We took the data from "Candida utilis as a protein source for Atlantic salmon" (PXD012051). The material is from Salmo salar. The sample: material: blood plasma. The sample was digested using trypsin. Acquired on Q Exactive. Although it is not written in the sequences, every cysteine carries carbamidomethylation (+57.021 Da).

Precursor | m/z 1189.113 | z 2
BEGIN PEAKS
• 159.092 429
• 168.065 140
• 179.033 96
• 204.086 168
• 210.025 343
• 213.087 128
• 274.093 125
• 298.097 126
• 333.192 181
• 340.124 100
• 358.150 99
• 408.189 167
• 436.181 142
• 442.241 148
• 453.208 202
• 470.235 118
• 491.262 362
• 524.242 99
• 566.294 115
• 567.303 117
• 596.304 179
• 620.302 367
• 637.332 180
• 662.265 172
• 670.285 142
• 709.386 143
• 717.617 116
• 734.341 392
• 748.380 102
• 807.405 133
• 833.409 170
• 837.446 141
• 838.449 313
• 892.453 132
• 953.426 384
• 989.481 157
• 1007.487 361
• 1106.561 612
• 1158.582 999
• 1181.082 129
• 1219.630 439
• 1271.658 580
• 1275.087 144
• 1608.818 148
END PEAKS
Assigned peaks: 333.192 = y_2, 491.262 = y_4, 620.302 = y_5, 734.341 = y_6, 833.409 = y_7, 1158.582 = y_10, 1271.658 = y_11, 1608.818 = y_14, 470.235 = b_5, 1007.487 = b_10, 1106.561 = b_11, 1219.630 = b_12, 340.124 = b_4-NH3, 453.208 = b_5-NH3, 566.294 = b_6-NH3, 637.332 = b_7-NH3, 989.481 = b_10-H2O, 442.241 = a_5, 213.087 = internal PD, 159.092 = immonium W
Plausible peptides:
1. ANNGIIADTHVLPDIVNEGTWK | 90%
Chemical formula: C105H165N29O34
Theoretical neutral mass: 2376.2074 Da
Bond coverage: 10 of 21
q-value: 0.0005
Source protein: Venom factor isoform X1 (LOC106592053, A0ABM3DZ83)
Order taken from the database: A1-I5, I6-D8, T9-H10, P13-I15, G19-T20, W21-K22